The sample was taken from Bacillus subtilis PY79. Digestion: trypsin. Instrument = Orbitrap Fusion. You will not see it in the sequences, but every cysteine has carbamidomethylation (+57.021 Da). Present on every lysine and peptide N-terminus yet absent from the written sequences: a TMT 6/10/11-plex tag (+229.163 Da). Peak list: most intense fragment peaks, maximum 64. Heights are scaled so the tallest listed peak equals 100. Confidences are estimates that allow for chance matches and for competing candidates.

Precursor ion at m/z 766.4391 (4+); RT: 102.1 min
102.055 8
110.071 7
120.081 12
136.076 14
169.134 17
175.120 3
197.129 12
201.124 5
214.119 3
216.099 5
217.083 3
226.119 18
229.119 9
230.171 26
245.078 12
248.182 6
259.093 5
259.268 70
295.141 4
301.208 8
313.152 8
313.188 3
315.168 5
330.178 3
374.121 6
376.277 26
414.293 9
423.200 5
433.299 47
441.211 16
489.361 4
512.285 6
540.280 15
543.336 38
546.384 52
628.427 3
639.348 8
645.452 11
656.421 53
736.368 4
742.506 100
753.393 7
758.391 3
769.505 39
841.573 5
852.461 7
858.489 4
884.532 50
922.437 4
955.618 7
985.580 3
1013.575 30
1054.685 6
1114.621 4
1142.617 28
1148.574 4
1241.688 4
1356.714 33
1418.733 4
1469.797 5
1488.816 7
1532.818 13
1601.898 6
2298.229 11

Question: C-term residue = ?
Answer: Residue: lysine (K).

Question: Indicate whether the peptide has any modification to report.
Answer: Nope.

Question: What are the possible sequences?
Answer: AIEILDEEVDIPQSQVVNVPVIGK
Confidence: 99%
Close rivals: none found

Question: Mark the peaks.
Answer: 376.277: y1, 433.299: y2, 546.384: y3, 645.452: y4, 742.506: y5, 841.573: y6, 955.618: y7, 1054.685: y8, 301.208: b1, 414.293: b2, 543.336: b3, 656.421: b4, 769.505: b5, 884.532: b6, 1013.575: b7, 1142.617: b8, 1241.688: b9, 1356.714: b10, 1469.797: b11, 628.427: y4-NH3, 985.580: a7, 1114.621: a8, 169.134: int VP-CO, 197.129: int VP, 201.124: int LD-CO, 214.119: int VN, 216.099: int QS, 217.083: int DE-CO, 226.119: int PQ, 229.119: int LD, 245.078: int DE, 259.093: int EE, 295.141: int PQS-H2O, 313.152: int PQS, 313.188: int VVN, 315.168: int SQV, 374.121: int DEE, 441.211: int PQSQ, 540.280: int PQSQV, 639.348: int PQSQVV, 102.055: imm(E), 230.171: intact tag

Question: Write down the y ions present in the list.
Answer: y1, y2, y3, y4, y5, y6, y7 and y8.